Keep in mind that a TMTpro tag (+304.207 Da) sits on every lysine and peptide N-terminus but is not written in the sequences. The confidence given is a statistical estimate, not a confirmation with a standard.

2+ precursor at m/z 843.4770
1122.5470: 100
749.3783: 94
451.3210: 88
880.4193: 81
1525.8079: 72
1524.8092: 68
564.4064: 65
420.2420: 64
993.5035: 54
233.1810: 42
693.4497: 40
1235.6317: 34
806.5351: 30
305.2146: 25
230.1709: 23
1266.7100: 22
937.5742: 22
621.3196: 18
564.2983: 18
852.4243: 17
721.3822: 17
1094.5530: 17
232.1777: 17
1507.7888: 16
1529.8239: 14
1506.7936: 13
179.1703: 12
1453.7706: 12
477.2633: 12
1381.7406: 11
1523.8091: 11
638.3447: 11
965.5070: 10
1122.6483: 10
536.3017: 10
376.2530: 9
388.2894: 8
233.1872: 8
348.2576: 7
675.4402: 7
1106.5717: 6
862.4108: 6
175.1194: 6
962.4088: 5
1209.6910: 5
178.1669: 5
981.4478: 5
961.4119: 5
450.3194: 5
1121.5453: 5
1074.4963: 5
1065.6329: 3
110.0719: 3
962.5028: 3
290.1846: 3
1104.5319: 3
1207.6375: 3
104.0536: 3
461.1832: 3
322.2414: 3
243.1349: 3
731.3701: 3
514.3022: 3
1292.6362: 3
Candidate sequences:
- DGSGQMLEIK: very high
Chemical formula: C60[13C]14H126N14[15N]4O23S
Calculated monoisotopic mass: 1684.9315 Da
Precursor error: +4.7 ppm
Explained intensity: 68%
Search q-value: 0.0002
Protein match: Xin actin-binding repeat-containing protein 2 (Xirp2, Q4U4S6)
Position in protein: 517-526
Peak identities:
m/z 104.0536: immonium M
m/z 243.1349: internal LE
m/z 305.2146: cleaved tag
m/z 420.2420: b1+
m/z 451.3210: y1+
m/z 477.2633: b2+
m/z 536.3017: a3+
m/z 564.2983: b3+
m/z 564.4064: y2+
m/z 621.3196: b4+
m/z 675.4402: y3-H2O+
m/z 693.4497: y3+
m/z 721.3822: a5+
m/z 731.3701: b5-H2O+
m/z 749.3783: b5+
m/z 806.5351: y4+
m/z 852.4243: a6+
m/z 862.4108: b6-H2O+
m/z 880.4193: b6+
m/z 937.5742: y5+
m/z 965.5070: a7+
m/z 993.5035: b7+
m/z 1065.6329: y6+
m/z 1094.5530: a8+
m/z 1104.5319: b8-H2O+
m/z 1122.5470: b8+
m/z 1122.6483: y7+
m/z 1207.6375: a9+
m/z 1209.6910: y8+
m/z 1235.6317: b9+
m/z 1266.7100: y9+

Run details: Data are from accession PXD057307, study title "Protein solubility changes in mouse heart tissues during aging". organism=Mus musculus. Recorded for this sample: material: heart tissue; fraction: 31. The peptides come from proteins digested with trypsin. Instrument: Q Exactive HF, HCD.